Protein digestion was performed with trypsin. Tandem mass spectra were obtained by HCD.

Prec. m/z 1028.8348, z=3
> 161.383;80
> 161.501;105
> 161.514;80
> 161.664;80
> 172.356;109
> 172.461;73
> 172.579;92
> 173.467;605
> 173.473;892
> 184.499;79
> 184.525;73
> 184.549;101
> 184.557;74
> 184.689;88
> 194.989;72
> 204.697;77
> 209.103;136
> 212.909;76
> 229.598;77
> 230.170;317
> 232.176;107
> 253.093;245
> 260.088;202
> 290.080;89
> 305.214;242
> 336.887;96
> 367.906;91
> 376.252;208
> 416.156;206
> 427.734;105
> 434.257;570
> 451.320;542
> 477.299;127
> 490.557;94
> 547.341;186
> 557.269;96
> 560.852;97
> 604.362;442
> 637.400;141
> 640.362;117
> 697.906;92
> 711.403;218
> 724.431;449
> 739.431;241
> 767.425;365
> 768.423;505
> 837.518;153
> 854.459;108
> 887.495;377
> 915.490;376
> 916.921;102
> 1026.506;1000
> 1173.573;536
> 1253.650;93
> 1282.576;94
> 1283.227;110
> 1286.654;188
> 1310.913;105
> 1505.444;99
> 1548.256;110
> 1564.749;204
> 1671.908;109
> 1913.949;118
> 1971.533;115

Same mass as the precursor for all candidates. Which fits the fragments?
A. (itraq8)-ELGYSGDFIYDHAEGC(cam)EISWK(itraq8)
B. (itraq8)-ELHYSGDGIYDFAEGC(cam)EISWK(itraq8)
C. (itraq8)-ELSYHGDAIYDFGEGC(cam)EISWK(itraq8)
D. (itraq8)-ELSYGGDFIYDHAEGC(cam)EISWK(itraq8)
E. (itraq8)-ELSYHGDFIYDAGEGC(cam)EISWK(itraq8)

Best fit: A
The b and y ion matches total 13 for A, 6 for B, 6 for C, 11 for D and 7 for E.

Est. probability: 0.99
Fragment matches: b7 = 1026.506; b1 = 434.257; y1 = 451.320; b8 = 1173.573; y3 = 724.431; b3 = 604.362; b4 = 767.425; tag ion = 305.214; a4 = 739.431; internal YDH = 416.156; b11 = 1564.749; internal SGD = 260.088; b9 = 1286.654; b2 = 547.341; y4 = 837.518; y2 = 637.400; b5 = 854.459